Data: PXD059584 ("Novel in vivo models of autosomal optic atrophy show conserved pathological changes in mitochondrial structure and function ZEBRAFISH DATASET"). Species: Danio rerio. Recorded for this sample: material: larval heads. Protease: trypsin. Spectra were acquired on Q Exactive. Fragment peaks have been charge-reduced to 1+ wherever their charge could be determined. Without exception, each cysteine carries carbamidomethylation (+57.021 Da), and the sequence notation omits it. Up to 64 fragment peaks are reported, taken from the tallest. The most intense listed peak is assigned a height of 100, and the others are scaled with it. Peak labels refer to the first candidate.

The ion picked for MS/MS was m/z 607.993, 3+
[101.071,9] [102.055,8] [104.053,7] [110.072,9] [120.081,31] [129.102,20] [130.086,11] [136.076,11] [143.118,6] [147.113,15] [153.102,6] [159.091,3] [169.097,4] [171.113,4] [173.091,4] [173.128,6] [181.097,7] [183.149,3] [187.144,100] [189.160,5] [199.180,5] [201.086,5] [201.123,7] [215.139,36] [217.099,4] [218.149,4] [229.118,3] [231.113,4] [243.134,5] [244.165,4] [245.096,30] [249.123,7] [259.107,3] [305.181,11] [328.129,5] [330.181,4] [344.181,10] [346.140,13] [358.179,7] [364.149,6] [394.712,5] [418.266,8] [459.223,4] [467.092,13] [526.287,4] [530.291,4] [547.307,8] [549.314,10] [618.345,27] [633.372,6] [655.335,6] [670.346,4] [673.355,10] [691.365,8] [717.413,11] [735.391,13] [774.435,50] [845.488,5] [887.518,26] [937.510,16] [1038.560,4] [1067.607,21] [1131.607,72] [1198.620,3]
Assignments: 187.144: a2; 1131.607: y11; 774.435: y8; 215.139: b2; 120.081: Imm-F; 245.096: int. PM(ox); 618.345: y6; 887.518: y9; 1067.607: y11-CH4SO; 129.102: y1-H2O; 147.113: y1; 346.140: int. EFS-H2O; 305.181: y3; 130.086: y1-NH3; 717.413: y7; 673.355: b6-H2O; 344.181: b3; 418.266: y4; 102.055: Imm-E; 691.365: b6; 547.307: y5; 358.179: int. LPM(ox); 104.053: Imm-M; 201.123: y2-NH3; 364.149: int. EFS; 143.118: int. LG-CO; 201.086: int. AE; 243.134: int. LE; 218.149: y2; 173.091: int. AE-CO; 217.099: int. PM(ox)-CO; 171.113: int. LG
Putative IDs:
#1 TLEFSLPM(ox)LGVAELSAK (prob. 0.99)
Calculated monoisotopic mass: 1820.9594 Da; Intensity explained: 75%; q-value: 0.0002; Organism: Danio rerio; Residues whose order the peaks leave open: T1-L2, F4-L6, P7-M8